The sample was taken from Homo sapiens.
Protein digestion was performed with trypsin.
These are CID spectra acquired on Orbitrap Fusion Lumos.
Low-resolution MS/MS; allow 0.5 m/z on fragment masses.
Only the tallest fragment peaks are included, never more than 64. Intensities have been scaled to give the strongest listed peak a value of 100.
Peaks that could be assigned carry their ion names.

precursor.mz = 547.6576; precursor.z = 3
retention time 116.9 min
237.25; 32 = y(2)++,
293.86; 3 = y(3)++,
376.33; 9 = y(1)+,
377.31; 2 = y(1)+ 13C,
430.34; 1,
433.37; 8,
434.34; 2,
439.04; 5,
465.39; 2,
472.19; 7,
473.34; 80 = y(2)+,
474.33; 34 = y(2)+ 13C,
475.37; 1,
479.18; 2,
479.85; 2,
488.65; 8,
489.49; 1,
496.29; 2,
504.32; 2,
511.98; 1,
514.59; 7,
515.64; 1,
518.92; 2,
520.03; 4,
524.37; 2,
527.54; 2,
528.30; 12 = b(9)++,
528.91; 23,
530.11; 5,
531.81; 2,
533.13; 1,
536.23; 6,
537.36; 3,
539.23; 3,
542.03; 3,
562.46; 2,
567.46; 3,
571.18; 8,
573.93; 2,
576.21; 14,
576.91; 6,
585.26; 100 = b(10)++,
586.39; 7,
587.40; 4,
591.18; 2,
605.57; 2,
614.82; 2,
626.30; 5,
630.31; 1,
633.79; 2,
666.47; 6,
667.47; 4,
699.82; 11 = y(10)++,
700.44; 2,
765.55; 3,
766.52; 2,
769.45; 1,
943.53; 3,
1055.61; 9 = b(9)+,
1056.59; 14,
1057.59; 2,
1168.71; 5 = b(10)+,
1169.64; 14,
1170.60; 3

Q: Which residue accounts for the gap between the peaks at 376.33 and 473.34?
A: Measured gap 97.01 versus residue mass 97.05: a match to proline (P).

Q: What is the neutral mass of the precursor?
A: 1639.951 Da [(m/z − 1.00728) × 3].

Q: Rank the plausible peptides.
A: NEFTITHVLIPK[+229.1629], 0.98

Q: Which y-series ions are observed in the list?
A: y1, y2, y3 and y10.